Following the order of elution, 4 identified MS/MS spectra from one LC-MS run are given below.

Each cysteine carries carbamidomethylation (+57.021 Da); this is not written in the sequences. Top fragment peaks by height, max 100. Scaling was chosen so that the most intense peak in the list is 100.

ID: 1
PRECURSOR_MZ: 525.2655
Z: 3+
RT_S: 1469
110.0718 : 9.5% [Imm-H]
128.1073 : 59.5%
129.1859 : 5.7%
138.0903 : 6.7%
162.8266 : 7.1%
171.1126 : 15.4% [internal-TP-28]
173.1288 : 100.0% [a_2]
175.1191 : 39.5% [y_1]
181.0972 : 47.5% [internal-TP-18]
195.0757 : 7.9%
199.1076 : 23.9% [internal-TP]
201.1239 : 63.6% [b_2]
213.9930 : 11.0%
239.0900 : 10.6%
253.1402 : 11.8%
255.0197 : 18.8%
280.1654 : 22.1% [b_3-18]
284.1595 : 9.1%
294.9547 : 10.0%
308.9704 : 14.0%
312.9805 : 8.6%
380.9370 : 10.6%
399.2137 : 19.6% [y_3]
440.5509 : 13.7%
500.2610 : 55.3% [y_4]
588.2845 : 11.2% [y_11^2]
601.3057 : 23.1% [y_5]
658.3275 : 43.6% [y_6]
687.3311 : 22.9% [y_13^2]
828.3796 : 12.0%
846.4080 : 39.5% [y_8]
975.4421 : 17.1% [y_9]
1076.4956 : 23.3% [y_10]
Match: VTPTVTESTGTTSHR, firm
Protein: Macrosialin (CD68, P34810) | Precursor neutral mass: 1572.775 Da

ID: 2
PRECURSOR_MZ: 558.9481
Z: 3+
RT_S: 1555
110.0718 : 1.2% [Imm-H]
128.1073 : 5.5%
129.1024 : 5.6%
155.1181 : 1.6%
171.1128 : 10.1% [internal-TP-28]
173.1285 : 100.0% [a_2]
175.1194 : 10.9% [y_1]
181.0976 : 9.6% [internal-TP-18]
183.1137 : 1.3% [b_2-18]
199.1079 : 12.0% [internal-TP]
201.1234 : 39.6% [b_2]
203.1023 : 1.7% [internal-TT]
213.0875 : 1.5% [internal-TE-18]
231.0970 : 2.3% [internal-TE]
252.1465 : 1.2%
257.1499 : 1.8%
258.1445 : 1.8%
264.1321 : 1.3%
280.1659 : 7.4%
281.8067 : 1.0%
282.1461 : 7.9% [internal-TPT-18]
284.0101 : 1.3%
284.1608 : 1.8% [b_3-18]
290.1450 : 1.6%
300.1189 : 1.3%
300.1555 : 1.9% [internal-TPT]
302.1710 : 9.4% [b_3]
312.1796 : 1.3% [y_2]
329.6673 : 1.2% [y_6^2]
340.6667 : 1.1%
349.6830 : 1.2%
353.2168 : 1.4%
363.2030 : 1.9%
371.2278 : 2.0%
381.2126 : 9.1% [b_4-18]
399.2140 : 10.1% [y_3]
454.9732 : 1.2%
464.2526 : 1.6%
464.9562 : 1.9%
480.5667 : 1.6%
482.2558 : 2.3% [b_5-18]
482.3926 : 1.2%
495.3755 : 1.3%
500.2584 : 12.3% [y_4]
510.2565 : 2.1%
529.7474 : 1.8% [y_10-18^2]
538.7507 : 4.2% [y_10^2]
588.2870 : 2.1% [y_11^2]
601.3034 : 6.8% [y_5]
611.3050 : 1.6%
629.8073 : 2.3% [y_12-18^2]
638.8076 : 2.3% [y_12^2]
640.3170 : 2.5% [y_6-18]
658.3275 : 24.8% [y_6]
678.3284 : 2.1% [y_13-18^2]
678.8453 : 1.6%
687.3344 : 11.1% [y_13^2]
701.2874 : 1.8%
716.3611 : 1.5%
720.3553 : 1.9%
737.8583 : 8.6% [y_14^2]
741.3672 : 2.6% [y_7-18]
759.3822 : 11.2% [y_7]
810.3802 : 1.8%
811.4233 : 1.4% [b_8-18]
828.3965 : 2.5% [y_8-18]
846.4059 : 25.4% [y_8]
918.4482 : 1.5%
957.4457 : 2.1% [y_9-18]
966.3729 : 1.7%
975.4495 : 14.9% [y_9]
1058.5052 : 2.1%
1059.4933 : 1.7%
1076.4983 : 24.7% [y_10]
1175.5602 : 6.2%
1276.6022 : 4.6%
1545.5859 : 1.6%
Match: TVTPTVTESTGTTSHR, firm
Protein: Macrosialin (CD68, P34810) | Precursor neutral mass: 1673.822 Da

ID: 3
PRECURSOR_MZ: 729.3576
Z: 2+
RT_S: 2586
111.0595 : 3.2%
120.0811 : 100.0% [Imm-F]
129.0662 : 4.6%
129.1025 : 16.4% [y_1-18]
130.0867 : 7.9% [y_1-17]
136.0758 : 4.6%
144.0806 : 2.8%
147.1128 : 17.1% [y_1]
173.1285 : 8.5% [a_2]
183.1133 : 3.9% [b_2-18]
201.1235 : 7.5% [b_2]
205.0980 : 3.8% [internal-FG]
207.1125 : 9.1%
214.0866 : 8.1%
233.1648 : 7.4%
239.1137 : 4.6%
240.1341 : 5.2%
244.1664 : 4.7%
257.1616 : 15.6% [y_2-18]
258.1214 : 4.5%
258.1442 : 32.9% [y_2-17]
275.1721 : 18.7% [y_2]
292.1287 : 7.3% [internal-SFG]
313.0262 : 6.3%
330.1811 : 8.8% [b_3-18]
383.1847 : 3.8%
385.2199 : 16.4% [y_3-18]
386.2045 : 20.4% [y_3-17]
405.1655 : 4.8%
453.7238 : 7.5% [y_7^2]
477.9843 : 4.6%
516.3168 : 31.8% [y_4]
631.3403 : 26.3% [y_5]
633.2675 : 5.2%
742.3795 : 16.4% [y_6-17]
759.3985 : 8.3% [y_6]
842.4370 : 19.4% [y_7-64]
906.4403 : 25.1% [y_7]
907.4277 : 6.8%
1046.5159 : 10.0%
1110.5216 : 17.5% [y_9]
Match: LSFGFM[Oxidation]QDLQQK, firm
Protein: Macrosialin (CD68, P34810) | Precursor neutral mass: 1456.701 Da

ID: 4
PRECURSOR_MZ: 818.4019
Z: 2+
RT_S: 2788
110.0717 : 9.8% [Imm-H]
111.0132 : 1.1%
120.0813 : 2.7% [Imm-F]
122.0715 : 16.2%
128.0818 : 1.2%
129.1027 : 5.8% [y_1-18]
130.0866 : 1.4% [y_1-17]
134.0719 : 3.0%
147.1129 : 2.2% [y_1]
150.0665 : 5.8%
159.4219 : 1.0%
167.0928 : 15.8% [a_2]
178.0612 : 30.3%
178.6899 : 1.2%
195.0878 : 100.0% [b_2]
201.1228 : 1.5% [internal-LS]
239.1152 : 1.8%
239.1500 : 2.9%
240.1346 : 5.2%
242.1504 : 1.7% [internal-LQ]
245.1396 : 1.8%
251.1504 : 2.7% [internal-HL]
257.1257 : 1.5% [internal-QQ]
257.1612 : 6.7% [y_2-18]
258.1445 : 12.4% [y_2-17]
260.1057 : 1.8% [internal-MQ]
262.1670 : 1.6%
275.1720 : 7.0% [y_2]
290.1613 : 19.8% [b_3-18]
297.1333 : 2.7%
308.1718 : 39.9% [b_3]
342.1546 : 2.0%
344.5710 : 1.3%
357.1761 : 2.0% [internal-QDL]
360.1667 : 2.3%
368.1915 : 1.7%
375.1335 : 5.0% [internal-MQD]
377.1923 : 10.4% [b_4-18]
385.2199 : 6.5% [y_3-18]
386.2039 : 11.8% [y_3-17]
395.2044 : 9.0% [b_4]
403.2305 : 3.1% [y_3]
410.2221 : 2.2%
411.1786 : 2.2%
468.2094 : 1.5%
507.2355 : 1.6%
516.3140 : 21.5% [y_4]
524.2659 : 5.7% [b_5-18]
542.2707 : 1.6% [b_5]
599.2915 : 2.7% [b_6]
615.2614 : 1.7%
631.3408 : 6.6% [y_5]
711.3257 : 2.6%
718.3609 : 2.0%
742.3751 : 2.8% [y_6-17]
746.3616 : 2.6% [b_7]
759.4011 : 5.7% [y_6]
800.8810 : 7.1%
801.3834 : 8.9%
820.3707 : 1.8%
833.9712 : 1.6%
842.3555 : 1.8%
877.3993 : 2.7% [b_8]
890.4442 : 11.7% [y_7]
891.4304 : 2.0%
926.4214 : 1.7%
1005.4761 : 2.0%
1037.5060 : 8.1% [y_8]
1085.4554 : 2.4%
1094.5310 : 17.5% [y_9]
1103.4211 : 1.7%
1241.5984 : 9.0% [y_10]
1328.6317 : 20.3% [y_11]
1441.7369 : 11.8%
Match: GHLSFGFMQDLQQK, firm
Protein: Macrosialin (CD68, P34810) | Precursor neutral mass: 1634.789 Da

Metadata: The sample derives from Homo sapiens. Fragment ions were generated by HCD.